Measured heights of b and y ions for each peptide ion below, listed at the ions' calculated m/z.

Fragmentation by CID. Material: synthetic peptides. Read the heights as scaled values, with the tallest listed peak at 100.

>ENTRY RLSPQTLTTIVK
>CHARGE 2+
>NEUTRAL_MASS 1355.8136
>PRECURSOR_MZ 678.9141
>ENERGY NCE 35
m/e        I(rel)     assignment
246.181    28         y2
270.192    3          b2
337.726    1          y6²⁺
342.195    9          b6²⁺
357.224    9          b3
359.265    8          y3
388.250    1          y7²⁺
398.737    20         b7²⁺
449.261    10         b8²⁺
452.279    1          y8²⁺
454.277    2          b4
460.313    18         y4
499.785    5          b9²⁺
500.806    3          y9²⁺
544.322    2          y10²⁺
556.327    3          b10²⁺
561.361    15         y5
582.336    15         b5
600.864    1          y11²⁺
605.861    4          b11²⁺
683.383    15         b6
775.492    5          y7
796.468    35         b7
897.515    25         b8
903.551    1          y8
998.563    51         b9
1000.604   8          y9
1087.636   3          y10
1111.647   100        b10
1200.720   5          y11
1210.715   83         b11

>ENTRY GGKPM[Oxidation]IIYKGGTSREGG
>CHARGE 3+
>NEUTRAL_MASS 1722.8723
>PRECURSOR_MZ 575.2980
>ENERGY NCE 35
m/e        I(rel)     assignment
243.145    1          b3
244.120    1          b5²⁺
253.122    1          y5²⁺
262.103    1          y3
300.662    1          b6²⁺
303.646    1          y6²⁺
332.156    1          y7²⁺
340.198    1          b4
357.204    1          b7²⁺
360.667    1          y8²⁺
418.204    1          y4
424.715    4          y9²⁺
438.736    1          b8²⁺
487.233    1          b5
505.237    3          y5
506.246    6          y10²⁺
531.294    6          b10²⁺
559.805    2          b11²⁺
562.788    1          y11²⁺
600.317    4          b6
606.284    2          y6
610.329    1          b12²⁺
619.330    2          y12²⁺
663.306    6          y7
692.848    2          y13²⁺
713.401    7          b7
720.327    38         y8
741.375    100        y14²⁺
796.417    1          b15²⁺
805.422    1          y15²⁺
848.422    4          y9
876.465    10         b8
1004.560   2          b9
1011.485   3          y10
1061.581   1          b10
1118.603   1          b11
1124.569   1          y11
1219.650   1          b12
1237.654   1          y12

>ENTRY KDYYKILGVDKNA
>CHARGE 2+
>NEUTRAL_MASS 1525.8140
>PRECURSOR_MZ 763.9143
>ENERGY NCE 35
m/e        I(rel)     assignment
244.129    13         b2
302.158    1          y6²⁺
332.193    25         y3
406.221    1          b6²⁺
407.193    8          b3
415.243    2          y8²⁺
447.220    19         y4
479.290    2          y9²⁺
491.274    5          b8²⁺
540.808    3          b9²⁺
546.288    8          y5
570.256    20         b4
598.322    18         b10²⁺
603.310    47         y6
642.353    25         y11²⁺
662.369    82         b11²⁺
698.351    37         b5
699.867    65         y12²⁺
716.394    44         y7
719.390    100        b12²⁺
811.435    36         b6
829.478    26         y8
924.519    58         b7
957.573    22         y9
981.540    13         b8
1080.609   63         b9
1120.636   12         y10
1195.636   69         b10
1283.699   26         y11
1323.731   8          b11
1398.726   10         y12

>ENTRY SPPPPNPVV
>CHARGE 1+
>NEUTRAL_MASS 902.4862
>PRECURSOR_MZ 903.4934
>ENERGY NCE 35
m/e        I(rel)     assignment
282.145    1          b3
314.207    2          y3
379.198    1          b4
428.250    1          y4
476.250    1          b5
525.303    6          y5
590.293    5          b6
622.356    15         y6
687.346    1          b7
719.409    100        y7
786.414    7          b8
816.461    4          y8

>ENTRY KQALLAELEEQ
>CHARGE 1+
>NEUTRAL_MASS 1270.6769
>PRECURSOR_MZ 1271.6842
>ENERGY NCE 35
m/e        I(rel)     assignment
405.162    1          y3
441.282    2          b4
518.246    1          y4
554.366    8          b5
625.403    10         b6
647.288    1          y5
718.325    3          y6
754.446    18         b7
831.409    3          y7
867.530    29         b8
944.494    4          y8
996.572    51         b9
1015.531   2          y9
1125.615   100        b10
1143.589   5          y10

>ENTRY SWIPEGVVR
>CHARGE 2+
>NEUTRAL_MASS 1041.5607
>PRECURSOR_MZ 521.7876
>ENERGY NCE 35
m/e        I(rel)     assignment
175.119    1          y1
274.119    41         b2
274.187    41         y2
280.164    1          y5²⁺
328.690    3          y6²⁺
373.256    1          y3
385.232    6          y7²⁺
387.203    45         b3
430.277    1          y4
478.272    1          y8²⁺
484.255    1          b4
559.320    1          y5
613.298    1          b5
656.373    100        y6
670.320    1          b6
769.388    18         b7
769.457    18         y7
868.456    1          b8
955.536    1          y8

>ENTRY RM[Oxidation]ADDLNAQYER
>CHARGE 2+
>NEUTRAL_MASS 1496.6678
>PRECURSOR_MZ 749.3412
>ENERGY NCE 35
m/e        I(rel)     assignment
304.144    1          b2
304.162    1          y2
375.181    1          b3
416.685    1          b7²⁺
452.203    1          b8²⁺
467.225    2          y3
490.208    27         b4
516.232    1          b9²⁺
562.254    1          y9²⁺
595.283    3          y4
597.764    1          b10²⁺
597.773    1          y10²⁺
605.235    41         b5
662.285    1          b11²⁺
666.321    3          y5
671.291    1          y11²⁺
780.363    2          y6
832.362    3          b7
893.448    100        y7
903.399    4          b8
1008.474   75         y8
1031.458   6          b9
1123.501   3          y9
1194.521   6          b10
1194.539   6          y10
1323.563   12         b11
1341.574   5          y11

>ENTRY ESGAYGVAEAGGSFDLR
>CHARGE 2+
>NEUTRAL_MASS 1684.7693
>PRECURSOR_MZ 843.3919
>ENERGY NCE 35
m/e        I(rel)     assignment
274.103    1          b3
288.203    9          y2
345.140    1          b4
403.230    5          y3
476.230    1          y9²⁺
508.204    5          b5
511.749    1          y10²⁺
550.298    8          y4
561.283    1          y11²⁺
565.225    3          b6
589.794    1          y12²⁺
637.330    11         y5
664.294    20         b7
671.325    8          y13²⁺
694.352    23         y6
735.331    15         b8
735.355    15         y15²⁺
751.373    61         y7
778.871    2          y16²⁺
822.410    49         y8
864.373    9          b9
935.411    20         b10
951.453    40         y9
992.432    10         b11
1022.490   100        y10
1049.453   5          b12
1121.559   11         y11
1136.485   5          b13
1178.580   45         y12
1283.554   2          b14
1341.643   14         y13
1398.581   8          b15
1412.680   1          y14
1469.702   1          y15
1511.665   3          b16

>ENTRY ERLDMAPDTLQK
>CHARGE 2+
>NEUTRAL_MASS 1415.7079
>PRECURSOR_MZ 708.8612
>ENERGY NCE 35
m/e        I(rel)     assignment
275.171    10         y2
286.151    3          b2
351.195    1          y6²⁺
388.255    3          y3
399.235    5          b3
407.200    2          b7²⁺
452.234    1          y8²⁺
489.303    78         y4
514.262    54         b4
515.237    15         b9²⁺
566.289    1          y10²⁺
604.330    5          y5
635.808    4          b11²⁺
644.340    67         y11²⁺
645.302    35         b5
701.383    59         y6
716.340    31         b6
772.420    11         y7
813.392    4          b7
903.460    50         y8
928.419    100        b8
1018.487   3          y9
1029.467   22         b9
1131.571   8          y10
1142.551   47         b10
1270.610   29         b11

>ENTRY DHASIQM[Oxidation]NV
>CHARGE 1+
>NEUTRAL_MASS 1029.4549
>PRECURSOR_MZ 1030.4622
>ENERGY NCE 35
m/e        I(rel)     assignment
324.130    14         b3
379.165    9          y3
411.162    12         b4
507.223    39         y4
524.246    28         b5
620.307    14         y5
652.305    100        b6
707.339    22         y6
778.376    46         y7
799.340    74         b7
913.383    85         b8
915.435    54         y8

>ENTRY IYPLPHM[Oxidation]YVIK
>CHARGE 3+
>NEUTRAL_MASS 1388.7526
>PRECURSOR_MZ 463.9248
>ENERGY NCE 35
m/e        I(rel)     assignment
147.113    1          y1
180.136    1          y3²⁺
260.197    1          y2
277.155    12         b2
335.186    1          y5²⁺
359.265    1          y3
361.205    1          b6²⁺
374.207    1          b3
434.723    1          b7²⁺
452.241    3          y7²⁺
487.292    1          b4
508.784    1          y8²⁺
522.329    1          y4
557.310    100        y9²⁺
584.344    1          b5
622.331    1          b10²⁺
638.842    3          y10²⁺
669.364    1          y5
903.476    1          y7
1016.560   1          y8
1113.613   1          y9

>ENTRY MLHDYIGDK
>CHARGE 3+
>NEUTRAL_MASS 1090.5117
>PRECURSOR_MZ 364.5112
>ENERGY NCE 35
m/e        I(rel)     assignment
131.574    1          y2²⁺
147.113    7          y1
160.084    1          y3²⁺
191.599    1          b3²⁺
245.132    2          b2
249.112    17         b4²⁺
262.140    2          y2
298.158    5          y5²⁺
319.161    100        y3
330.644    10         b5²⁺
355.671    4          y6²⁺
382.191    4          b3
387.186    6          b6²⁺
415.697    1          b7²⁺
424.201    16         y7²⁺
432.245    28         y4
473.210    5          b8²⁺
497.218    10         b4
595.309    9          y5
660.281    22         b5
710.336    5          y6
773.365    1          b6
830.387    1          b7
847.394    1          y7